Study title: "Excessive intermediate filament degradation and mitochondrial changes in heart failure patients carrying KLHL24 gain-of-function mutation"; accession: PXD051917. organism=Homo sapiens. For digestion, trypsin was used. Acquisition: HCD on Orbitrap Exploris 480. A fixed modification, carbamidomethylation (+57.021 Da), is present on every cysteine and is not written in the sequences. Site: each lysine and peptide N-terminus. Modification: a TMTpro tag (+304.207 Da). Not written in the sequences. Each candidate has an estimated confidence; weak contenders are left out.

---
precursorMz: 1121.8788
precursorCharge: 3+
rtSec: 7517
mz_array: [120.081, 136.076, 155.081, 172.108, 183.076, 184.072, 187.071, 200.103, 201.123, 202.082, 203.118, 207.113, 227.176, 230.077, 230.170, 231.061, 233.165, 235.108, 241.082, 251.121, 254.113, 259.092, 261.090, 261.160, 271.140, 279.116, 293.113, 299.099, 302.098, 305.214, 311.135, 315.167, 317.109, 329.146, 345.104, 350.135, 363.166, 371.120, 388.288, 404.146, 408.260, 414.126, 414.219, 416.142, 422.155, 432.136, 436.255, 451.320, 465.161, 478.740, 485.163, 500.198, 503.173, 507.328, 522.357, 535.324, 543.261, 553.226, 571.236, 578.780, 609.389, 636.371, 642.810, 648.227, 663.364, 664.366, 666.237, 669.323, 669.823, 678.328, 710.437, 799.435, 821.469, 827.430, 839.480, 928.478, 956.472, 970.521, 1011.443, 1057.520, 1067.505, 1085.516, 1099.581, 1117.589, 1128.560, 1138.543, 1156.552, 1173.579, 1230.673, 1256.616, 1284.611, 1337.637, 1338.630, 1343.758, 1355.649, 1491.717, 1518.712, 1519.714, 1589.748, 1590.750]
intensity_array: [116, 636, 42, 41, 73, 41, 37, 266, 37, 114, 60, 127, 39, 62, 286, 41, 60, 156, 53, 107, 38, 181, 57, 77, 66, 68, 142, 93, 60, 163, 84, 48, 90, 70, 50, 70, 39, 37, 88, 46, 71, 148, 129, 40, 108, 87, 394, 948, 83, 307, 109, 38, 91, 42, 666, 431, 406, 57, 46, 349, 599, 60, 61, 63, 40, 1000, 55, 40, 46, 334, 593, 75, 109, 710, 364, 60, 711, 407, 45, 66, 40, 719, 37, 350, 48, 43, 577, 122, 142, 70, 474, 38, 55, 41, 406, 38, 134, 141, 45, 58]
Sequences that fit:
1. MVEYEEAQAYADDNSLLFMETSAK - near certain, 99%
Elemental formula: C135[13C]14H229N29[15N]4O50S2
Precursor mass error: -1.1 ppm
Matched intensity: 82%
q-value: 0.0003
Observed mass: 3362.615 Da
Order not fixed by the main ion series: D12-S15
Peak identities:
b3: 664.366
y1: 451.320
b6: 1085.516
b5: 956.472
b4: 827.430
y2: 522.357
Y immonium: 136.076
y3: 609.389
y4: 710.437
b7: 1156.552
b8: 1284.611
b2: 535.324
y6: 970.521
b9: 1355.649
b1: 436.255
y5: 839.480
y7: 1117.589
int AQ: 200.103
int EE: 259.092
tag ion: 305.214
int AY: 235.108
int EY: 293.113
y8: 1230.673
b10 iso1: 1519.714
b10: 1518.712
int AY-28: 207.113
F immonium: 120.081
int NS: 202.082
y5-18: 821.469
int EYE: 422.155
int FM-28: 251.121
int DNS-18: 299.099
int DNS: 317.109
int DDNS: 432.136
int EAQ-18: 311.135
int YADD: 465.161
int LF: 261.160
a4: 799.435
a1: 408.260
a8: 1256.616
int YAD: 350.135
int EAQ: 329.146
int FM: 279.116
int AQA: 271.140
a6: 1057.520
int DN: 230.077
a5: 928.478
a3: 636.371
int LF-28: 233.165
int ADD: 302.098
b11 iso1: 1590.750
int ME: 261.090
b9-17: 1338.630
int EE-18: 241.082
int DDN: 345.104
a7: 1128.560
int NSL: 315.167
int EYE-18: 404.146
b11: 1589.748
b7-18: 1138.543
a2: 507.328
int DD: 231.061
int AQ-28: 172.108
int NS-18: 184.072
y9: 1343.758
b6-18: 1067.505
int ADDN: 416.142
int LL: 227.176
int QAY: 363.166
b9-18: 1337.637
int AD: 187.071
int SL: 201.123
y7-18: 1099.581